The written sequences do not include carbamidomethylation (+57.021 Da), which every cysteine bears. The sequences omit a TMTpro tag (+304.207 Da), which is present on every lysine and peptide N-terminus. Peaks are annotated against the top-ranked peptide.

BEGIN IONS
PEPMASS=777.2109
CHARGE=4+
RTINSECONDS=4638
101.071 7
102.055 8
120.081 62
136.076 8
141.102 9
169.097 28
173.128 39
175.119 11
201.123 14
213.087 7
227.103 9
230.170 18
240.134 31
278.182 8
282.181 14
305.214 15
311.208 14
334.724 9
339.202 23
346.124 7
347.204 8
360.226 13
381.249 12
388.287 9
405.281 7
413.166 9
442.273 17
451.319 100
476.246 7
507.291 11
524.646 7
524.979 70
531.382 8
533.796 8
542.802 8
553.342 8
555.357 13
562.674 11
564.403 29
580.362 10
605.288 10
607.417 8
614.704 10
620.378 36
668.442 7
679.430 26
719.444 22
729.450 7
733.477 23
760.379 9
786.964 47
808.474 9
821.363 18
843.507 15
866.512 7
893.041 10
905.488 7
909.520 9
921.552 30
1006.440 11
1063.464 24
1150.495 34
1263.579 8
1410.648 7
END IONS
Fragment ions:
102.055 E immonium
278.182 b2^2+
305.214 intact tag
334.724 b3^2+
346.124 int. TED
405.281 b5^3+
442.273 b1
451.319 y1
524.979 b8^3+
555.357 b2
562.674 b9^3+
564.403 y2
607.417 b5^2+
614.704 b11^3+
668.442 b3
679.430 y3
729.450 b7^2+
786.964 b8^2+
808.474 y4
843.507 b9^2+
893.041 b10^2+
909.520 y5
921.552 b11^2+
Best hit: HLILKEDDIVGILETEDIK (99%)
Modifications: only the fixed ones
Elemental formula: C122[13C]21H240N26[15N]6O42
Calculated monoisotopic mass: 3104.8155 Da
Precursor mass error: -0.3 ppm
Bond coverage: 14 of 18
Protein's organism: Arabidopsis thaliana
Neutral mass: 3104.814 Da

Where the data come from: The sample under study is from Arabidopsis thaliana. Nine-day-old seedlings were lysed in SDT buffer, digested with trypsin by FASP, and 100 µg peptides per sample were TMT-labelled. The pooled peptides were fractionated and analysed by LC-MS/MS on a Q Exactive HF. Conditions of this sample: material: seedlings; medium: MS solid medium. The proteins underwent trypsin digestion. Instrument: Q Exactive HF, HCD.